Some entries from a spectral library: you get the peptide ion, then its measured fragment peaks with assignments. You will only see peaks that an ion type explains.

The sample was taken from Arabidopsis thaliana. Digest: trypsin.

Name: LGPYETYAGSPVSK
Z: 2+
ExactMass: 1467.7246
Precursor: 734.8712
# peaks
    129.102(87.51) [y1-H2O]
    130.086(24.09) [y1-NH3]
    136.076(46.27) [immonium Y]
    143.118(21.22) [a2]
    147.113(41.63) [y1]
    234.145(44.86) [y2]
    430.267(67.89) [y4]
    574.318(43.66) [y6]
    645.357(66.46) [y7]
    649.820(26.75) [y12++]
    808.422(66.70) [y8]
    909.469(100.00) [y9]
    1038.507(65.79) [y10]
    1201.565(33.95) [y11]
Confidence in the match: 0.99